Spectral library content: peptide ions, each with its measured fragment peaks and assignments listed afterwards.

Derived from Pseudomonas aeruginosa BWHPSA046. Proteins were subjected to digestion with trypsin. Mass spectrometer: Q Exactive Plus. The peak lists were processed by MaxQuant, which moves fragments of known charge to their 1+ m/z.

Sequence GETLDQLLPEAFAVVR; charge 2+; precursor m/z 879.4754
127.09 [2%]
129.10 [2%]
136.08 [2%]
159.08 [2%] a2
169.10 [2%]
169.13 [3%]
175.12 [5%] y1
187.07 [3%] b2
187.14 [3%] internal TL-CO
197.13 [3%] internal TL-H2O
201.12 [1%] internal LD-CO
215.14 [3%] internal TL
228.13 [1%]
229.12 [1%] internal LD
242.15 [1%] internal QL
244.09 [1%] internal DQ
270.11 [5%] b3-H2O
288.12 [6%] b3
330.17 [3%]
357.17 [6%]
383.19 [3%] b4-H2O
444.30 [1%] y4
445.17 [3%]
498.22 [2%] b5-H2O
515.25 [1%]
516.24 [2%] b5
524.27 [1%]
543.24 [2%]
571.32 [3%]
591.36 [2%] y5
611.30 [1%]
615.31 [2%]
662.40 [4%] y6
712.35 [2%]
731.44 [2%]
739.36 [4%] b7-H2O
757.37 [4%] b7
772.88 [2%]
825.44 [1%]
834.44 [1%]
852.45 [3%] b8-H2O
870.46 [4%] b8
888.49 [100%] y8
938.58 [1%]
944.47 [1%]
1001.57 [46%] y9
1089.57 [2%]
1090.56 [1%]
1114.66 [14%] y10
1146.98 [1%]
1187.60 [4%]
1242.71 [4%] y11
1243.74 [1%]
1340.70 [2%] y12-NH3
1357.73 [13%] y12
Certainty: 99%